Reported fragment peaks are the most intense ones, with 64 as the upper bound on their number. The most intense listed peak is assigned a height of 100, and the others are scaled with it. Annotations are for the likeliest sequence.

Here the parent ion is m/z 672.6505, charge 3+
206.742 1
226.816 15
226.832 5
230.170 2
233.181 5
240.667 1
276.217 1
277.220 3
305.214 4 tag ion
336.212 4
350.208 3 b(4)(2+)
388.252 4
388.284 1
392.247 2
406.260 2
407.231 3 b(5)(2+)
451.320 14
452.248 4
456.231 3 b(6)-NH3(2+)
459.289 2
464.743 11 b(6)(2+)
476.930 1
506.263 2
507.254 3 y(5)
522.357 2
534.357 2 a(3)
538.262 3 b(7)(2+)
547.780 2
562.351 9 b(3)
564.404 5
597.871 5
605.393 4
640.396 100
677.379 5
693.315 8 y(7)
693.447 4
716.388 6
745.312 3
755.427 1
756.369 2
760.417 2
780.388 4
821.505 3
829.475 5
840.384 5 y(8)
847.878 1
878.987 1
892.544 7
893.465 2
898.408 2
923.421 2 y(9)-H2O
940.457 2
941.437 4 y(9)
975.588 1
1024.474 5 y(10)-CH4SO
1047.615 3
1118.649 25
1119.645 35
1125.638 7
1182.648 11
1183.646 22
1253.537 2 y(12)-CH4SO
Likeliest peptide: (+304.21)-LGSHNDM(+15.99)TFGEGTSSR
Reliability: 0.90
Modified residues: a TMTpro tag on the N-terminus and oxidation on M7
Elemental formula: C76[13C]7H131N23[15N]2O31S
Precursor error: -2.1 ppm
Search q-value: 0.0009
Precursor neutral mass: 2014.930 Da
Residues the ladder does not order: L1-S3, G10-E11, G12-R16

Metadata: Proteins were cut into peptides with trypsin. The spectra were recorded on Orbitrap Fusion Lumos.